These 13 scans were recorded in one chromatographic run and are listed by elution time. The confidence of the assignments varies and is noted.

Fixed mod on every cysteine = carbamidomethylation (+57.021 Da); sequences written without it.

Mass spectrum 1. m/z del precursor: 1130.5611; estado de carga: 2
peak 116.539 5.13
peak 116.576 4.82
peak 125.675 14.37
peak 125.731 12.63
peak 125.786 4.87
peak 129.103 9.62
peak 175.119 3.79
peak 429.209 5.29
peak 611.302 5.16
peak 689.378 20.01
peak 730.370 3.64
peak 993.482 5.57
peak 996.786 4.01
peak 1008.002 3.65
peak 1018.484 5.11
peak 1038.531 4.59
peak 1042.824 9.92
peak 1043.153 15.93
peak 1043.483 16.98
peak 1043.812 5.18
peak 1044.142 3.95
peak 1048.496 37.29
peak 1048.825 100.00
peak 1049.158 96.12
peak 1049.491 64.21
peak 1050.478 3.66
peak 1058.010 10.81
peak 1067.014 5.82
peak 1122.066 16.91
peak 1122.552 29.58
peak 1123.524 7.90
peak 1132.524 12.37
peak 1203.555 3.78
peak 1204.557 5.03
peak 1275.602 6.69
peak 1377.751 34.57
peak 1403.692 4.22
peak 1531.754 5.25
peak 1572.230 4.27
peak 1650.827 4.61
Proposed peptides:
1. NAKDTTVQKAGEYKDYTAEK (low, 60%)
Annotation: y1-H2O 129.10, b4 429.21, y5 611.30, b7 730.37, b19-H2O^2 1048.50, p-NH3^2 1122.07, y10 1203.56, y10 13C 1204.56

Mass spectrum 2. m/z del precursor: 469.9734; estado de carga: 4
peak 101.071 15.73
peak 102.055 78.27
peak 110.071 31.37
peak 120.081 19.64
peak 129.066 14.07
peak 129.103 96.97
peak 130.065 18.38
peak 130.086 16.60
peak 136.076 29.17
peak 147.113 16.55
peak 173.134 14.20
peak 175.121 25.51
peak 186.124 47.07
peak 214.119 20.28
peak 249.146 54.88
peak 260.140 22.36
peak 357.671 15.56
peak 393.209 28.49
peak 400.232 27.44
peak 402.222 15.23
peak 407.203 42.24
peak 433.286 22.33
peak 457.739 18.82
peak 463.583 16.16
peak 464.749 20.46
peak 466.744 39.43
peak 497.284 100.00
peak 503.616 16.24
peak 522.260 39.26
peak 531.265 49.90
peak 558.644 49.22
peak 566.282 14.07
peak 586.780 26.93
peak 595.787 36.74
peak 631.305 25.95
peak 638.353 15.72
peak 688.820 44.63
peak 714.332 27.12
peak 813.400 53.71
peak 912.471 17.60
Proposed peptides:
1. NVTWDAEEEEENKKR (high, 99%)
Modifications: none; Theoretical neutral mass: 1875.8599 Da
Annotation: imm(E) 102.06, y1 175.12, a2 186.12, b2 214.12, y6^2 402.22, y7-H2O^2 457.74, y7^2 466.74, y8-H2O^2 522.26, y8^2 531.27, y9-H2O^2 586.78, y9^2 595.79, y10^2 631.31, y11^2 688.82

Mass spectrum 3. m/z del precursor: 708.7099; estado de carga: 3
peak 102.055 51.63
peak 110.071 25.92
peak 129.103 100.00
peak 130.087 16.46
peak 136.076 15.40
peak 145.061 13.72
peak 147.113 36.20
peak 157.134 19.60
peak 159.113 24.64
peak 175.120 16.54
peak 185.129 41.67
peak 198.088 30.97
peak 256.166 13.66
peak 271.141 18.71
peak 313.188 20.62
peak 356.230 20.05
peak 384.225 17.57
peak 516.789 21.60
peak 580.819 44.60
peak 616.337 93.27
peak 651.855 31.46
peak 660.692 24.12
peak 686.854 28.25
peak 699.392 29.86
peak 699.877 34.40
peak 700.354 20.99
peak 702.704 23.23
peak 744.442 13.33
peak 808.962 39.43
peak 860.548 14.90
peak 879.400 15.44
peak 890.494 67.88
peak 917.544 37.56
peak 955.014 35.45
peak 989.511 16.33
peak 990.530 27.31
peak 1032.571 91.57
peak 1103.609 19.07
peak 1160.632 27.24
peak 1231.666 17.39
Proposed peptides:
1. GSAEYEELRKNPQKAYLK (fairly high, 90%)
Modifications: none; Theoretical neutral mass: 2123.1011 Da
Annotation: imm(E) 102.06, y1-H2O 129.10, y1-NH3 130.09, imm(Y) 136.08, b2 145.06, y1 147.11, b3-H2O 198.09, y16^3 660.69, p-H2O^3 702.70, y12^2 744.44, y13^2 808.96, y14^2 890.49, y15^2 955.01, b17^2 989.51, y16^2 990.53

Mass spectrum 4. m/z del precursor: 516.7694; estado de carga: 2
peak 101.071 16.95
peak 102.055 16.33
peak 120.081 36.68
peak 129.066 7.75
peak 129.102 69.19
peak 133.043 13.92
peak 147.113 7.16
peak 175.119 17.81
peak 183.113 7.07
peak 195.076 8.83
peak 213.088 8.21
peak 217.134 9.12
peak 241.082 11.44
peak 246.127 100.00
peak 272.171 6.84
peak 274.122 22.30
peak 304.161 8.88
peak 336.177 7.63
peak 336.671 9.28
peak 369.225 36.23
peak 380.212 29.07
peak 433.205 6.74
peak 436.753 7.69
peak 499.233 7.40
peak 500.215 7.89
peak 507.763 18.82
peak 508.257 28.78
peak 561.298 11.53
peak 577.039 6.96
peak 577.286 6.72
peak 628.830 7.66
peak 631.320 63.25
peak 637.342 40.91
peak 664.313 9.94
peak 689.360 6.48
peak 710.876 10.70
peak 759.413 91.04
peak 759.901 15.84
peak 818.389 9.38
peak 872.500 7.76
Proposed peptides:
1. CLKDFPPR (high, 99%)
Modifications: only the fixed ones; Theoretical neutral mass: 1031.5222 Da
Annotation: imm(F) 120.08, a1 133.04, y1 175.12, a2 246.13, y2 272.17, b2 274.12, y3 369.23, y6^2 380.21, y7^2 436.75, b4-H2O 499.23, b4-NH3 500.22, p-H2O^2 507.76, p-NH3^2 508.26, y5 631.32, b5 664.31, y6 759.41, y7 872.50

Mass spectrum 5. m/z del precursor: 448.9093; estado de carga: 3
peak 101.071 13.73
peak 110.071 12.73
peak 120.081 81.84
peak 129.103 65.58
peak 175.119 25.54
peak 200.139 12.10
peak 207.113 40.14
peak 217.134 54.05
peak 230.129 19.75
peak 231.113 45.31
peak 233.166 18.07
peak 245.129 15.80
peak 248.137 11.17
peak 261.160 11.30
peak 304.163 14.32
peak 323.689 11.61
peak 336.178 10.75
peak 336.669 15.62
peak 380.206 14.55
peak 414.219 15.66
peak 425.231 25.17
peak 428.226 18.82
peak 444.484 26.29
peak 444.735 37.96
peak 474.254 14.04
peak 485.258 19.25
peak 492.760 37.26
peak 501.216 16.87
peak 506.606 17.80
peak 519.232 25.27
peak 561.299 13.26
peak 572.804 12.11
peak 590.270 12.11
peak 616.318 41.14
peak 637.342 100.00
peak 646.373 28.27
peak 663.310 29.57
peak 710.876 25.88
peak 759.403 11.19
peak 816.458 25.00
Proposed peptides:
1. LSDNVDLEKVGR (fairly high, 90%)
Modifications: none; Theoretical neutral mass: 1343.7045 Da
Annotation: y1 175.12, y10^2 572.80, y11^2 616.32, y7 816.46

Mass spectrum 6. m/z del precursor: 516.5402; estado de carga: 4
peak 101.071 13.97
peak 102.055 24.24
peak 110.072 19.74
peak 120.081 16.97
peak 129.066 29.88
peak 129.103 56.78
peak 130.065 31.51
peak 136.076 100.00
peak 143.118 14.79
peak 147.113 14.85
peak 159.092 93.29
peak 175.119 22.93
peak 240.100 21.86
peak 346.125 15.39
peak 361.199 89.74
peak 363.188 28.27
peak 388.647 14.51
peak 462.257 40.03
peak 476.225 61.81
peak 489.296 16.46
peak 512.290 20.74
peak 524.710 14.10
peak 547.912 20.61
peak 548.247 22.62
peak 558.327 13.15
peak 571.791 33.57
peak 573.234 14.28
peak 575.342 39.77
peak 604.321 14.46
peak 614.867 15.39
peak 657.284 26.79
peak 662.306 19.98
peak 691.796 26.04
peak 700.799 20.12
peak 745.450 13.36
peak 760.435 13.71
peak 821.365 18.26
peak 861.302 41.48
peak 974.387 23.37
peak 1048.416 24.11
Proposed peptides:
1. RHQQEGVILELSKEQIR (fairly high, 90%)
Modifications: none; Theoretical neutral mass: 2062.1283 Da
Annotation: imm(Q) 101.07, imm(E) 102.06, imm(H) 110.07, y1 175.12, p-NH3^4 512.29, y9^2 558.33, y10^2 614.87, b5-NH3 662.31, y6 760.44

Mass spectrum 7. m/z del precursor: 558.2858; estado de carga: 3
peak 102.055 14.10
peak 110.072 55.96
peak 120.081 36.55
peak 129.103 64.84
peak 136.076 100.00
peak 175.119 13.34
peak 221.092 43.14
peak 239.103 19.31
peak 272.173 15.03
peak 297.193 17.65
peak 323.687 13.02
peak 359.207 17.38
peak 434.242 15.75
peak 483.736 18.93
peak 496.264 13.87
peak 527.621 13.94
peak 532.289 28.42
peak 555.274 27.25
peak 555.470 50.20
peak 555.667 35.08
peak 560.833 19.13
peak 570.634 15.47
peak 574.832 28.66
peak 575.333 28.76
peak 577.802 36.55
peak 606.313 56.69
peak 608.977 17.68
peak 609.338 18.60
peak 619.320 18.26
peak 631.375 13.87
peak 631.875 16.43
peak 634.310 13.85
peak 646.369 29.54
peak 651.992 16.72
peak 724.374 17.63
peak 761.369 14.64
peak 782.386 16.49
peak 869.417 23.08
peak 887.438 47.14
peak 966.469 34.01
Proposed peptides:
1. YGAGIGPGIYDIHSPR (high, 99%)
Modifications: none; Theoretical neutral mass: 1671.8369 Da
Annotation: imm(H) 110.07, imm(Y) 136.08, y1 175.12, b2 221.09, y2 272.17, y3 359.21, y4 496.26, y10^2 577.80, y11^2 606.31, y6 724.37, y7 887.44

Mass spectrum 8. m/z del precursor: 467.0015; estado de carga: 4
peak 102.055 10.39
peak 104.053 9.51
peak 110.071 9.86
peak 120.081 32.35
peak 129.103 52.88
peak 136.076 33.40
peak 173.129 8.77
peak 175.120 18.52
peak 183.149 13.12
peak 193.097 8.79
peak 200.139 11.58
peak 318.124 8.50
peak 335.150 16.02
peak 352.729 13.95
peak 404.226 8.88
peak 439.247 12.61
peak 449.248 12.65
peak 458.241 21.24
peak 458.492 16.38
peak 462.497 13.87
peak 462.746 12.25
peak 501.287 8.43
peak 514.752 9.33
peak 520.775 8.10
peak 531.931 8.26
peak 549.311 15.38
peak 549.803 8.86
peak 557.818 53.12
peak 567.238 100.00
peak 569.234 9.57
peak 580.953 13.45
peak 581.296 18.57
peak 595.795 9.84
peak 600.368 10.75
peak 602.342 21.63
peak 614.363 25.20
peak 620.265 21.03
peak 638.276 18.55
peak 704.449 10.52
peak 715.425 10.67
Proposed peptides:
1. KKMEKELINLATMCR (fairly high, 90%)
Modifications: only the fixed ones; Theoretical neutral mass: 1863.9733 Da
Annotation: imm(E) 102.06, imm(M) 104.05, b2^2 129.10, y1 175.12, y2-NH3 318.12, y2 335.15, p-H2O^4 462.50, p-NH3^4 462.75, b9-NH3^2 549.31, b9^2 557.82, y4 567.24, b10^2 614.36, y5-H2O 620.27, y5 638.28

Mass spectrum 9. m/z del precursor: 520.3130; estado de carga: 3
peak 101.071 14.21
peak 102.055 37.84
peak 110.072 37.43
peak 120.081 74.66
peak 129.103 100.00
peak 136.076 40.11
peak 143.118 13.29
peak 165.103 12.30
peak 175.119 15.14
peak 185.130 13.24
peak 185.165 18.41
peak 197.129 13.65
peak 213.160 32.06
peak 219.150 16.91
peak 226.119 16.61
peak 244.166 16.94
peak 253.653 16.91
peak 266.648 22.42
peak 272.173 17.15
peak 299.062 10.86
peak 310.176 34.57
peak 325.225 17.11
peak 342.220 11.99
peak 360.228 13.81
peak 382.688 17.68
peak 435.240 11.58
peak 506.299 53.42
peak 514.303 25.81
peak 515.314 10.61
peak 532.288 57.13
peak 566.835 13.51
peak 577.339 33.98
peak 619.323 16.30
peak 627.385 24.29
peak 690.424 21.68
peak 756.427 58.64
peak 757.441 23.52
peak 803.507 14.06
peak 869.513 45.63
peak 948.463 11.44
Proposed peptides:
1. KLGSQIEILAPVKY (high, 99%)
Modifications: none; Theoretical neutral mass: 1557.9130 Da
Annotation: imm(Q) 101.07, imm(E) 102.06, imm(Y) 136.08, y4^2 253.65, y2 310.18, int(PVK) 325.23, y4 506.30, b5 514.30, b11-H2O^2 566.84, y5 577.34, b6 627.39, y6 690.42, b7 756.43, y7 803.51, b8 869.51

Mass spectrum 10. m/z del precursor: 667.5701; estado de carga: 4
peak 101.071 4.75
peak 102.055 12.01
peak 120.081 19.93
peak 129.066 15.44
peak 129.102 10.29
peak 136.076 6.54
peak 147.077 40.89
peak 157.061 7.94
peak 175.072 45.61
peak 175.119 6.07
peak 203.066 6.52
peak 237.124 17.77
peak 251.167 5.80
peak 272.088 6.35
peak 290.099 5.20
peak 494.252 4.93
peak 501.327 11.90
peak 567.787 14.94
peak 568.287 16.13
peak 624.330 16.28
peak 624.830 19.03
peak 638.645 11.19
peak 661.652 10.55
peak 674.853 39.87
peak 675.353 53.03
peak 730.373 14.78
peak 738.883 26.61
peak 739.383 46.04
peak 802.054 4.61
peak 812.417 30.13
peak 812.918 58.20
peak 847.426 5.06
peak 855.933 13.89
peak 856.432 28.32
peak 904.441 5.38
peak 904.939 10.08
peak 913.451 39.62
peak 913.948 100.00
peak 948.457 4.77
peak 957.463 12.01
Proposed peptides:
1. TYNIFDHDPDFKNPNGWSTAVTK (low, 60%)
Annotation: imm(F) 120.08, y1-H2O 129.10, imm(Y) 136.08, a2 237.12, y17^3 638.65, y17-H2O^2 948.46, y17^2 957.46

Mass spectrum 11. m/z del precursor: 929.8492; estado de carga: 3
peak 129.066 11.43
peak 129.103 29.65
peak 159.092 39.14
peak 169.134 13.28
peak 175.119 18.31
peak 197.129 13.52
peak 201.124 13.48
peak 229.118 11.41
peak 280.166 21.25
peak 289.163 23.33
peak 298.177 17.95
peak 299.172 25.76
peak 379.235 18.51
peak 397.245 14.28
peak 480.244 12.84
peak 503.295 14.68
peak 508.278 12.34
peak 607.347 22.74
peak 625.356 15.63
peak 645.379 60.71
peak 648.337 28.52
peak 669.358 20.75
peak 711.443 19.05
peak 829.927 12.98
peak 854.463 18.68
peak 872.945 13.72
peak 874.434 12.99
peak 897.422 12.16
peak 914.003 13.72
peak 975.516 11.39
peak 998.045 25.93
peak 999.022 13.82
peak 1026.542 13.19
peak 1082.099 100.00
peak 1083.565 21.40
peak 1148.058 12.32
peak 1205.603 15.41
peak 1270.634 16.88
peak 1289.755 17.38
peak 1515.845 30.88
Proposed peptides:
1. VEPVTVPAPAPVDPEPPLAEAPPLEKK (fairly high, 90%)
Modifications: none; Theoretical neutral mass: 2786.5106 Da
Annotation: y1-H2O 129.10, int(PV-CO) 169.13, int(PV) 197.13, a2 201.12, b2 229.12, a3 298.18, int(PPLA) 379.24, int(PVTV) 397.25, int(PAPVD) 480.24, b5-H2O 508.28, b6-H2O 607.35, b6 625.36, y12^2 645.38, y6 711.44, y17^2 914.00, y19^2 998.05, y21^2 1082.10, y12 1289.76, y14 1515.85

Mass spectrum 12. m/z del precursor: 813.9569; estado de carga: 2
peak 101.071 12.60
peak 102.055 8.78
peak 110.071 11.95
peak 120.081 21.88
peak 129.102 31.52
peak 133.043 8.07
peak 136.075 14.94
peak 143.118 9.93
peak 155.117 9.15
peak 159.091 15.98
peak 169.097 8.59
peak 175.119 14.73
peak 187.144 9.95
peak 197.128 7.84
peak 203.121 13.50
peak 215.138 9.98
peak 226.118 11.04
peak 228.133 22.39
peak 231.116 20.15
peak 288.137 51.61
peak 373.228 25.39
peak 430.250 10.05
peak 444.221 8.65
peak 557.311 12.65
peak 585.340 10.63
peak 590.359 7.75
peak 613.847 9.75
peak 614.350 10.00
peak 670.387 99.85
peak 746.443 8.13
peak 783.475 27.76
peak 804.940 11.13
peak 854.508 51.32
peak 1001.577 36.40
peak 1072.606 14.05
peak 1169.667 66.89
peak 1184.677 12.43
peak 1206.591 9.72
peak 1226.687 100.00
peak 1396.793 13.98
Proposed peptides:
1. GLGLLTSDSILAVDPR (fairly high, 90%)
Modifications: none; Theoretical neutral mass: 1625.8988 Da
Annotation: a2 143.12, y1 175.12, b3 228.13, y5 557.31, y6 670.39, y7 783.48, p-H2O^2 804.94

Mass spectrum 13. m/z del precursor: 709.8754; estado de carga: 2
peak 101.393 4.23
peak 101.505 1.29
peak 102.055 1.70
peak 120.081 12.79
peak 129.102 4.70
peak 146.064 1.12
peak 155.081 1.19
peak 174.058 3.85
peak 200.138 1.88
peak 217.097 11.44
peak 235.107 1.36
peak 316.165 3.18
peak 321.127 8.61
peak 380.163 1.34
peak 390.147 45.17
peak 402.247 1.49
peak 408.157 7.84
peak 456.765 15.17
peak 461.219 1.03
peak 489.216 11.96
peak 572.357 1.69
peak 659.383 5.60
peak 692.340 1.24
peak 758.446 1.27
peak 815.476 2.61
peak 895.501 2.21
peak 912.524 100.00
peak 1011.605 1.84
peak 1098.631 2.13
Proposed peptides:
1. (ac)-MFSVPGVSGILNR (high, 99%)
Modifications: acetylation on the N-terminus; Theoretical neutral mass: 1417.7388 Da
Annotation: imm(F) 120.08, a1 146.06, int(PG) 155.08, b1 174.06, int(FS-H2O) 217.10, int(FS) 235.11, b2 321.13, a3 380.16, b3-H2O 390.15, y3 402.25, b3 408.16, y9^2 456.77, b4-H2O 489.22, y5 572.36, y6 659.38, y7 758.45, y8 815.48, y9-NH3 895.50, y9 912.52, y10 1011.61, y11 1098.63

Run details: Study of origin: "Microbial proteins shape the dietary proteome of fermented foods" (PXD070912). Metaproteomic survey of 17 fermented foods, each analysed in triplicate, to measure how much microbial protein contributes to the food proteome. This subset holds three tempeh runs. Experimental condition: material: tempeh; extract: SDS lysate, S-Trap tryptic peptides. The protein sample was treated with trypsin for digestion. These are HCD spectra acquired on Orbitrap Exploris 480.